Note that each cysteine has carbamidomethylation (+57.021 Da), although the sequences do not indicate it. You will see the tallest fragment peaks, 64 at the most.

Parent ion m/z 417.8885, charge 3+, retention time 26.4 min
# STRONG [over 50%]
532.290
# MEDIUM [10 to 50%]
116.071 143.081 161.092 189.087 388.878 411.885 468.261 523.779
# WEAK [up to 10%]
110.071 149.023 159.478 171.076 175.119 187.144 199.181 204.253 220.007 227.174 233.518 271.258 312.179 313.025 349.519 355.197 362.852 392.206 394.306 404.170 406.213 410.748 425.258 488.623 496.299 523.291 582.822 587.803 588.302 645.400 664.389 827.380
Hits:
  STQDRPAAIHR, very strong, 99%
Formula: C51H86N20O17
Calculated mass: 1250.6480 Da
Mass error: -3.4 ppm
Explained intensity: 80%
From protein: Protein cordon-bleu (COBL, O75128)
Neutral mass: 1250.644 Da
Fragment matches:
175.119	y1
312.179	y2
425.258	y3
496.299	y4
664.389	y6
410.748	y7++
468.261	y8++
532.290	y9++
355.197	y9+++
388.878	y10+++
189.087	b2
523.291	y9-H2O++
523.779	y9-NH3++
171.076	b2-H2O
161.092	a2
411.885	p-H2O+++
143.081	internal AA
110.071	imm H

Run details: The sample was taken from Homo sapiens. How were the ions fragmented? By HCD.